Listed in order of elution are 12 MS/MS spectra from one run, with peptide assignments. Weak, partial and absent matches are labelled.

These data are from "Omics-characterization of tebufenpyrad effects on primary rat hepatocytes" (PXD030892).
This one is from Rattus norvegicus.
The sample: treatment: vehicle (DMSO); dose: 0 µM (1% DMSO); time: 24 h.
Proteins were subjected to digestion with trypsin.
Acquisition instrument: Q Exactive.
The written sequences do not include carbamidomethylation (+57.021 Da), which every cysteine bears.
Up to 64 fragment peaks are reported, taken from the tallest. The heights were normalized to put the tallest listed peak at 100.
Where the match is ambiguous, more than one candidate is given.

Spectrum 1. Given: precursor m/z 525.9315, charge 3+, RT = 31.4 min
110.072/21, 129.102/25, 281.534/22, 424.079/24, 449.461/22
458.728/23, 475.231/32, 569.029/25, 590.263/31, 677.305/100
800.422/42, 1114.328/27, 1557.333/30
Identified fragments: 590.263 y4; 677.305 y5 +S; 800.422 b7
Candidates, best first:
#1 KLVTDENVSDNWR | 0.90
Precursor mass error: +2.4 ppm

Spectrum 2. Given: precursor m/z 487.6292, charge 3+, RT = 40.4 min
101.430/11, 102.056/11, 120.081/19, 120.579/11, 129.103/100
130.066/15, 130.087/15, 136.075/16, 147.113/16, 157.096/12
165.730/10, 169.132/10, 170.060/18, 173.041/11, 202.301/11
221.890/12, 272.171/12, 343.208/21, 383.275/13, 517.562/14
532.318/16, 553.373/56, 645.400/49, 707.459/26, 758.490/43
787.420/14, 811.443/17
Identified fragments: 272.171 y2 +PR; 343.208 y3 +A; 811.443 y8; 383.275 b3 +RLL; 553.373 b5 +LG; 707.459 b7 +PG
Candidates, best first:
#1 RLLLGPGPSNLAPR | 0.90
Precursor mass error: +2.4 ppm

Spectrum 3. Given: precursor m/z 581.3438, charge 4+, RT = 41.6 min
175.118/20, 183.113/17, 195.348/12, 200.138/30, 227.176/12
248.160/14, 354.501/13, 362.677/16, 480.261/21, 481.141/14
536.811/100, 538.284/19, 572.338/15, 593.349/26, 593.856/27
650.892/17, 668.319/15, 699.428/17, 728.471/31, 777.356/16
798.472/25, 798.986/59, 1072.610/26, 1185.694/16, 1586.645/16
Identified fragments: 175.118 y1 +R; 728.471 y7; 1072.610 y10 +SQE; 536.811 y10++; 1185.694 y11 +I; 593.349 y11++; 699.428 y13++ +VI; 798.472 y15++ +PT; 480.261 b5-H2O; 200.138 a2; 227.176 internal-II
Candidates, best first:
#1 QVGNVTKPTVIISQEGGKVVIR | 0.90
Precursor mass error: +1.3 ppm

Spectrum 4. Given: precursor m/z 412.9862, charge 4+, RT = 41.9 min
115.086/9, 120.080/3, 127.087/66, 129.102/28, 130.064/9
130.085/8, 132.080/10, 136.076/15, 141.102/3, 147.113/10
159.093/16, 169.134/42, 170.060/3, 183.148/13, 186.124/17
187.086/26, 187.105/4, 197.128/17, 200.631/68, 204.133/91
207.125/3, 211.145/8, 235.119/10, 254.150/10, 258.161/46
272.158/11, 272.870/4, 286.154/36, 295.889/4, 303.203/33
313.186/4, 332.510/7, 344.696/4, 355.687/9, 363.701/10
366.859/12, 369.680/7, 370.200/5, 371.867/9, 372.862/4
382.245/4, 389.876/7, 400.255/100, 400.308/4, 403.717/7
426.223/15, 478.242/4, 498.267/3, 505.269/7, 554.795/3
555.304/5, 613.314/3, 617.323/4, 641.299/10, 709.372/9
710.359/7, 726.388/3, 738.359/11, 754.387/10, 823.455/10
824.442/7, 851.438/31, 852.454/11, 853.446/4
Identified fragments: 147.113 y1 +K; 204.133 y2 +G; 303.203 y3 +V; 400.255 y4 +P; 200.631 y4++; 286.154 b2 +VW; 129.102 y1-H2O; 130.085 y1-NH3; 186.124 y2-H2O; 187.105 y2-NH3; 382.245 y4-H2O; 258.161 a2; 169.134 internal-PV-CO; 183.148 internal-PL-CO; 197.128 internal-PV; 207.125 internal-PH-CO; 211.145 internal-PL; 235.119 internal-PH; 254.150 internal-PVG; 478.242 internal-PHKD; 641.299 internal-PHKDY; 738.359 internal-PHKDYP; 136.076 imm(Y); 159.093 imm(W)
Candidates, best first:
#1 VWPHKDYPLIPVGK | 0.90
Precursor mass error: +1.2 ppm

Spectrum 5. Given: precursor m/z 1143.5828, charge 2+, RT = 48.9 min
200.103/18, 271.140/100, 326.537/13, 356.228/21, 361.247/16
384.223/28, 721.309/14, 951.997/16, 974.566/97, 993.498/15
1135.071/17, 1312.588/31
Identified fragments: 361.247 y3 +TIK; 974.566 y9; 200.103 b3 +AGA; 271.140 b4 +A; 384.223 b5 +I; 1312.588 b13; 356.228 a5; 1135.071 precursor-NH3++
Candidates, best first:
#1 AGAAIVGVNCHFDPSTSLQTIK | 0.60

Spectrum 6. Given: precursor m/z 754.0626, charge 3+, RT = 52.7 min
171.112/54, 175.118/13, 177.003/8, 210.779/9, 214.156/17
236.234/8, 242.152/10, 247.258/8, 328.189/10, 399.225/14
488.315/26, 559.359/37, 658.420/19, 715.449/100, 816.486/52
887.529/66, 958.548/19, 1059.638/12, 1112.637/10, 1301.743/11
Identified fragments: 175.118 y1 +R; 488.315 y4 +TVI; 559.359 y5 +A; 658.420 y6 +V; 715.449 y7 +G; 816.486 y8 +T; 887.529 y9 +A; 171.112 b2 +AV; 399.225 b4 +LD; 1112.637 y12-H2O
Candidates, best first:
#1 AVLDVDETGTEATAATGVATVIR | 0.90
Precursor mass error: +2.9 ppm

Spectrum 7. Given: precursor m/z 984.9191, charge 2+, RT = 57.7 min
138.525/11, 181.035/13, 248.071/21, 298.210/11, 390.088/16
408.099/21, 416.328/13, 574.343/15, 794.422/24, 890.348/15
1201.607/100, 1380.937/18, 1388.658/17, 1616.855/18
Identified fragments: 574.343 y5; 794.422 y7 +GY; 1201.607 y10 +PYF; 248.071 b2 +CS; 408.099 b3 +C; 390.088 b3-H2O
Candidates, best first:
#1 CSCSSGEPYFGYWGALK | 0.90
Precursor mass error: +2.8 ppm

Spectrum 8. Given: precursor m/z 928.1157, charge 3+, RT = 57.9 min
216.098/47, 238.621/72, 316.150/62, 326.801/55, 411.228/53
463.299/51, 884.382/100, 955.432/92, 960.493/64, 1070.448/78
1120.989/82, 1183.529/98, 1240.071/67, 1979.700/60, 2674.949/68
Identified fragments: 884.382 y7; 955.432 y8 +A; 1070.448 y9 +D; 1183.529 y10 +L; 1120.989 y19++; 316.150 b3 +IDS; 411.228 b4-H2O; 216.098 internal-QS
Candidates, best first:
#1 IDSLLESDRQQSQVLDAMQDSFTR | 0.60

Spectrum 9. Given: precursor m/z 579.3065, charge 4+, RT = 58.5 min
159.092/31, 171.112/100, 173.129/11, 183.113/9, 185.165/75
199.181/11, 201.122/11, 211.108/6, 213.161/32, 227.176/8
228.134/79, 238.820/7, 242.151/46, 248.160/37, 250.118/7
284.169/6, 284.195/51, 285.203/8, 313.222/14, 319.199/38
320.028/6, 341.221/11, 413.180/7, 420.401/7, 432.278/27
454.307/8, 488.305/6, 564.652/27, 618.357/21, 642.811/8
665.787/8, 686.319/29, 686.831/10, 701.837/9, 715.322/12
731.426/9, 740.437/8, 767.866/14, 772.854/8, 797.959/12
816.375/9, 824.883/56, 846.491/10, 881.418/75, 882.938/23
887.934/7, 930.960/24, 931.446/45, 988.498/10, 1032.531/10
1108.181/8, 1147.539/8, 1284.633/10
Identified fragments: 248.160 y2 +TK; 319.199 y3 +A; 432.278 y4 +L; 618.357 y5 +W; 1032.531 y8 +YNH; 1147.539 y9 +D; 1284.633 y10 +H; 642.811 y10++; 686.319 y11++ +S; 767.866 y12++ +Y; 824.883 y13++ +N; 881.418 y14++ +L; 930.960 y15++ +V; 171.112 b2 +VA; 228.134 b3 +G; 341.221 b4 +L; 454.307 b5 +L; 816.375 y13-NH3++; 313.222 a4; 185.165 internal-LV-CO; 199.181 internal-LL-CO; 213.161 internal-LV; 227.176 internal-LL; 242.151 internal-AGL; 284.195 internal-GLL; 159.092 imm(W)
Candidates, best first:
#1 VAGLLVLNYSHDYNHWLATK | 0.99
Precursor mass error: +2.7 ppm

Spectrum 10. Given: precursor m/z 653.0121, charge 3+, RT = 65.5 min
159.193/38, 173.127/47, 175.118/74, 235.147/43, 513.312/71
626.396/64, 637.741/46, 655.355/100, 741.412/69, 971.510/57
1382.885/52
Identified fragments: 175.118 y1 +R; 513.312 y5; 626.396 y6 +L; 971.510 y9 +ETD; 655.355 b6
Candidates, best first:
#1 GHFSILISMETDLAPVAR | 0.90
Precursor mass error: +0.3 ppm

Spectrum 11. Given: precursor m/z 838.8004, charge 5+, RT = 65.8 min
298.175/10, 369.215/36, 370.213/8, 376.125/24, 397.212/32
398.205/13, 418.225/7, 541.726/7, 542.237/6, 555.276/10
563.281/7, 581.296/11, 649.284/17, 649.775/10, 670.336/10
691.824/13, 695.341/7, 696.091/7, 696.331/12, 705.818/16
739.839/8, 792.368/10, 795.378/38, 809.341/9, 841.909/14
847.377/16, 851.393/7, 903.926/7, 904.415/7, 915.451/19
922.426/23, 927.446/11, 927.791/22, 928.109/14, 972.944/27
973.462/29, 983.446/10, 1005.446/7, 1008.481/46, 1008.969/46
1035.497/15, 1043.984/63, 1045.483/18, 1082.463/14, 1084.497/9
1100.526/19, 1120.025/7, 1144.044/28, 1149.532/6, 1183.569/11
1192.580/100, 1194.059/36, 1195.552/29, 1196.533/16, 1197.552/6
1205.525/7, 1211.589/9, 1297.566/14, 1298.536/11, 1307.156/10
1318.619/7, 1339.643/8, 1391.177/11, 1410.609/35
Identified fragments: 418.225 y4; 581.296 y5 +Y; 695.341 y6 +N; 983.446 y8 +CK; 1211.589 y10 +EV; 1339.643 y11 +K; 670.336 y11++; 792.368 y13++ +ED; 841.909 y14++ +V; 915.451 y15++ +F; 972.944 y16++ +D; 1008.481 y17++ +A; 1043.984 y18++ +A; 696.331 y18+++; 1100.526 y19++ +I; 1144.044 y20++ +S; 1192.580 y21++ +P; 795.378 y21+++; 927.446 y25+++; 376.125 b3 +SQC; 1297.566 b11; 649.284 b11++; 1410.609 b12 +I; 705.818 b12++; 847.377 b15++ +PAD; 903.926 b16++ +L; 563.281 y5-H2O; 1035.497 y18-NH3++; 1183.569 y21-H2O++; 542.237 b5-H2O; 298.175 internal-LPS; 369.215 internal-PSIA; 555.276 internal-PSIAAD
Candidates, best first:
#1 SQCLAEIEHDNIPADLPSIAADFVEDKEVCKNYAEAK | 0.99
Precursor mass error: +0.9 ppm

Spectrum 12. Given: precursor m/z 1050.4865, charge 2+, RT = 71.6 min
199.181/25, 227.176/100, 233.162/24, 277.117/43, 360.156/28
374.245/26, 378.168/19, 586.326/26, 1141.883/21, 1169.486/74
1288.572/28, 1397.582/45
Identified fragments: 1397.582 y11; 227.176 b2 +LL; 374.245 b3 +F; 586.326 b5-H2O; 199.181 a2; 277.117 internal-FE; 360.156 internal-FET-H2O; 378.168 internal-FET
Candidates, best first:
#1 LLFETVDICDTWEAMEK | 0.60